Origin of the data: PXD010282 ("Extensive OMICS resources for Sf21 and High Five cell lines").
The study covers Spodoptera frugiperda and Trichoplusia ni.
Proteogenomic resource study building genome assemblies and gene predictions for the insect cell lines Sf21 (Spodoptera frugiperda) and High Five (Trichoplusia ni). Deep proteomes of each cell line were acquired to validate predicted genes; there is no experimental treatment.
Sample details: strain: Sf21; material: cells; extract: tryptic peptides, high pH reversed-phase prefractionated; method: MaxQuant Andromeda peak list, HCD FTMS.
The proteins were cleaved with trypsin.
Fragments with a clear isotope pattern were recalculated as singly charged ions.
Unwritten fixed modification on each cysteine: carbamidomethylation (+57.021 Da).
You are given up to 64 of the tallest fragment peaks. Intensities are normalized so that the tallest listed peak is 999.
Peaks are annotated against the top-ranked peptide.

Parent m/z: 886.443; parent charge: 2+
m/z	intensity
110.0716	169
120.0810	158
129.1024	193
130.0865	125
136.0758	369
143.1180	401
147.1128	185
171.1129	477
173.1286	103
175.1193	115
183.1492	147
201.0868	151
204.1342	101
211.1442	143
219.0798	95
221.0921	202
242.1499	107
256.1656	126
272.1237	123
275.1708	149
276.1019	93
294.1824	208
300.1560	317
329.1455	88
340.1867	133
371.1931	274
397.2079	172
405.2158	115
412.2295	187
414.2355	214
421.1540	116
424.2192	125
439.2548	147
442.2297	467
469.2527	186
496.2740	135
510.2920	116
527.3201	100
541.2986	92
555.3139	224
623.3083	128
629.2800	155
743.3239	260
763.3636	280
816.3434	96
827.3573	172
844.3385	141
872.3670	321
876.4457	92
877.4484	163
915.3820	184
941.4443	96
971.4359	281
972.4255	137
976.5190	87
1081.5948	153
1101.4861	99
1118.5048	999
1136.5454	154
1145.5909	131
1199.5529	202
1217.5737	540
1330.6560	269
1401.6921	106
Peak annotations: 110.0716 imm(H), 120.0810 imm(F), 129.1024 y1-H2O, 130.0865 y1-NH3, 143.1180 a2, 147.1128 y1, 171.1129 b2, 201.0868 int EA, 204.1342 y2, 256.1656 int AAL, 272.1237 int EAA, 275.1708 y3, 300.1560 b3, 371.1931 b4, 412.2295 y4, 414.2355 a5, 424.2192 b5-H2O, 442.2297 b5, 469.2527 y5, 527.3201 a6, 555.3139 b6, 629.2800 y6, 743.3239 y7, 872.3670 y8, 971.4359 y9, 1101.4861 y10-NH3, 1118.5048 y10, 1199.5529 y11-H2O, 1217.5737 y11, 1330.6560 y12, 1401.6921 y13
Interpretation: GLEAALVFVENCGHAGK
Probability correct: 99%
Other candidates: nothing close
Modified residues: only the fixed ones
Molecular formula: C77H122N22O24S
Explained intensity: 62%
Residues the ladder does not order: G1-L2